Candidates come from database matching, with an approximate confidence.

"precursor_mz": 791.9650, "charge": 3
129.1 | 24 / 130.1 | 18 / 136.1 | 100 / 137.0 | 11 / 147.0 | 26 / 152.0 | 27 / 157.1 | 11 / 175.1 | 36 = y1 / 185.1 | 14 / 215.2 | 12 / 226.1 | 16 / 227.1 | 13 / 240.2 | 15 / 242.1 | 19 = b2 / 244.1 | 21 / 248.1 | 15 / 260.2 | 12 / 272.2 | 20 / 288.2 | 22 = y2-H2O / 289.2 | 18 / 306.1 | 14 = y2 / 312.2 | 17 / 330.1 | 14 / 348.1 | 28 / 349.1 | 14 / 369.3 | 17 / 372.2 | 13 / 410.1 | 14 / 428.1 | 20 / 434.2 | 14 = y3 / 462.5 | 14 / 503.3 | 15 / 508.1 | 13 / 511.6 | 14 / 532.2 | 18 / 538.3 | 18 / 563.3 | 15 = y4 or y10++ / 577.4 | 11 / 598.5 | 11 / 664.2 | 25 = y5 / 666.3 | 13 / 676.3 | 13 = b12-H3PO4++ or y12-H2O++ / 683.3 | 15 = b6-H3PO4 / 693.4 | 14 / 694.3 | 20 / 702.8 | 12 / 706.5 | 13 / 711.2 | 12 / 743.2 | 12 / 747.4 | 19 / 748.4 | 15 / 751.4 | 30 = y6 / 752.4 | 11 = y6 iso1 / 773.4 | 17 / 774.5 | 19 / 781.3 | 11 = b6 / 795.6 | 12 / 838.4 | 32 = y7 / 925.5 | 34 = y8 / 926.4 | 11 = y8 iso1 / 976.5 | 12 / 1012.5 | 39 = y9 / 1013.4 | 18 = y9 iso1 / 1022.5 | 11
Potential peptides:
* IQQDS(+79.97)ES(+79.97)GDELSSSSTEQMR (95%)
Chemical formula: C85H142N26O47P2S
Intensity explained: 30%
Measured neutral mass: 2372.873 Da

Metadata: The sample is from Mus musculus. Mass spectrometer used: Orbitrap Fusion Lumos. Fragment masses are of low resolution, good to about 0.5 m/z.